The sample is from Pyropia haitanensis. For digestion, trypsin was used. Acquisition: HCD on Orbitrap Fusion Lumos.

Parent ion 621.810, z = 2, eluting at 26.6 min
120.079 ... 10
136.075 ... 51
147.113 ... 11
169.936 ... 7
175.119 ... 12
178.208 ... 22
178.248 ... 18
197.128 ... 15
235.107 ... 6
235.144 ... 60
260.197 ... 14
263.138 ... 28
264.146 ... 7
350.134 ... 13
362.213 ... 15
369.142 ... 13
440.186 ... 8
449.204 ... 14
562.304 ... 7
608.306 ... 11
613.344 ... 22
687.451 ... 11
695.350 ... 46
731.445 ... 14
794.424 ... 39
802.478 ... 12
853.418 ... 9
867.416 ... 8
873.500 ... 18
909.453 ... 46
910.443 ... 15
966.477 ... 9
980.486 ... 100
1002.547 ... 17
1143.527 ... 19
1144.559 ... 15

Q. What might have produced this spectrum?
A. {"VYADVSFNTAR": 0.99}

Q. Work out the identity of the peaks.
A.
mz,ion
175.119,y1+
608.306,y5+
695.350,y6+
794.424,y7+
909.453,y8+
980.486,y9+
1143.527,y10+
263.138,b2+
449.204,b4+
235.144,a2+
235.107,int. YA
350.134,int. YAD
120.079,F immonium
136.075,Y immonium

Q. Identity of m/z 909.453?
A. m/z 909.453, ion y8+, the last 8 residues (DVSFNTAR), charge 1+.

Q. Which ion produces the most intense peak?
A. Peak at m/z 980.486, assigned y9+: the last 9 residues (ADVSFNTAR), charge 1+.

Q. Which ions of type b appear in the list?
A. b2 and b4.